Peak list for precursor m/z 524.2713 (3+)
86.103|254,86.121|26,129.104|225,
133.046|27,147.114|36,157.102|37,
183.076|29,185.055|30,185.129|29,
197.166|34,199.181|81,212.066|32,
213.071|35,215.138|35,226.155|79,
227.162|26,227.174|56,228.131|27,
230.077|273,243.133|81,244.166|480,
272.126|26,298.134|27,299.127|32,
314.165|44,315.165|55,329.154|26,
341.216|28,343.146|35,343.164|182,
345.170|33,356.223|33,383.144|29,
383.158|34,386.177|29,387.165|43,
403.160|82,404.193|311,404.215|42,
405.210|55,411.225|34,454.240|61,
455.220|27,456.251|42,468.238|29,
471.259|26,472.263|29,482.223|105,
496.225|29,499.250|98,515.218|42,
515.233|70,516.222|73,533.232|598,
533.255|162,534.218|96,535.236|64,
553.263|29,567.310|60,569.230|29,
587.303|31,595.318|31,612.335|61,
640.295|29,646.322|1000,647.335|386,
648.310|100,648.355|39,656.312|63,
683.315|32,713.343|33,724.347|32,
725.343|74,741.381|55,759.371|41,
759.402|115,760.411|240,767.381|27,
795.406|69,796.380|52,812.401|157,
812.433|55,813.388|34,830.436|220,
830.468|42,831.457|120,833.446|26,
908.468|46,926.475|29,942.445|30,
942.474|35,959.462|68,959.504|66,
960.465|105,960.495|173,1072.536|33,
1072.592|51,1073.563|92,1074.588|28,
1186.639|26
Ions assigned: 147.11 = y1, 244.17 = y2, 404.19 = y3, 533.23 = y4, 646.32 = y5, 759.40 = y6, 830.44 = y7, 959.50 = y8, 1072.59 = y9, 272.13 = b3, 499.25 = b5, 612.34 = b6, 741.38 = b7, 812.40 = b8, 226.16 = y2-18, 387.17 = y3-17, 515.23 = y4-18, 516.22 = y4-17, 812.43 = y7-18, 942.47 = y8-17, 482.22 = b5-17, 595.32 = b6-17, 724.35 = b7-17, 908.47 = b9-17, 129.10 = a2, 471.26 = a5, 185.13 = internal AL, 199.18 = internal LL-28, 215.14 = internal LE-28, 227.17 = internal LL, 230.08 = internal DN, 243.13 = internal LE, 341.22 = internal NLL, 343.16 = internal DNL
Candidate: GVDNLLEALLEC(cam)PK, 99%
Formula: C68H115N17O23S
Theoretical neutral mass: 1569.8072 Da
Precursor mass error: -9.6 ppm
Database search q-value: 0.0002
Organism: Helicobacter pylori
Neutral mass: 1569.792 Da

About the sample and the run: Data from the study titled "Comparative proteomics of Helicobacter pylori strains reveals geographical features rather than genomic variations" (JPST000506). The protease used was trypsin.